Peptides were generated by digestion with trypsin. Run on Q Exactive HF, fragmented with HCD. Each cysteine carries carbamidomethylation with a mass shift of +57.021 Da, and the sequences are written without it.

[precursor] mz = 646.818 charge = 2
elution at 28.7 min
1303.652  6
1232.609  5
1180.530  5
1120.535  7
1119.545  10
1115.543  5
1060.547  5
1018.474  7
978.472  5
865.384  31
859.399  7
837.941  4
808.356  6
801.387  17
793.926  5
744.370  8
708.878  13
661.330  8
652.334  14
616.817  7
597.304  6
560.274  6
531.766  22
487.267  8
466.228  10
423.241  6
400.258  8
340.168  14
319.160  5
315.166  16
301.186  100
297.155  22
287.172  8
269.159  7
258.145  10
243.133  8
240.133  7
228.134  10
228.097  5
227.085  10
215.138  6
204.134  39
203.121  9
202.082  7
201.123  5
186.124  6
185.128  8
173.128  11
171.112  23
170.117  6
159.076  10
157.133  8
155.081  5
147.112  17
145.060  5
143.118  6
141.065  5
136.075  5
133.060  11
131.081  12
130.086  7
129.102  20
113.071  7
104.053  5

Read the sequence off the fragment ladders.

Precursor (2+) at m/z 646.818: neutral mass 1291.621 Da.

Start at 19.018 (water plus a proton) and follow the y series from the C-terminus:
y1 147.112: +128.094 = K
y2 204.134: +57.022 = G
y3 301.186: +97.052 = P
y4 487.267: +186.081 = W
y6 661.330: +174.063 = possibly S + S
y7 808.356: +147.026 = M(+15.99)
y8 865.384: +57.028 = G
y9 978.472: +113.088 = L/I
MH+ exceeds the last y ion by 314.16, corresponding to tentatively K + W, or Q + W, order unknown

b series, read from the N-terminus, beginning at a proton (1.007):
b2 171.112: +170.105 = tentatively A + V, or G + L/I, order unknown
b3 228.134: +57.022 = G
b4 315.166: +87.032 = S

Together the steps give [170.105]GSLGM[+15.9949][174.063]WPGK, with each open stretch written as its mass. L stands for leucine or isoleucine, which have the same mass.

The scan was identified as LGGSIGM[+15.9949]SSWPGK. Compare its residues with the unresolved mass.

Gap 170.105 -> LG (170.106)
Gap 174.063 -> SS (174.064)
Calculated mass 1291.623 Da; observed 1291.621 Da.

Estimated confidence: 99%
Fragment matches: imm(M) (104.053), y1-H2O (129.102), y1-NH3 (130.086), a2 (143.118), internal GS (145.060), y1 (147.112), internal PG (155.081), b2 (171.112), internal SI-CO (173.128), y2-H2O (186.124), internal SI (201.123), internal GGS (202.082), y2 (204.134), b3 (228.134), internal GSI-H2O (240.133), internal GSI (258.145), a4 (287.172), b4-H2O (297.155), y3 (301.186), b4 (315.166), y4 (487.267), y6 (661.330), y7-CH4SO (744.370), y8-CH4SO (801.387), y7 (808.356), y8 (865.384), y9 (978.472), y12-CH4SO (1115.543)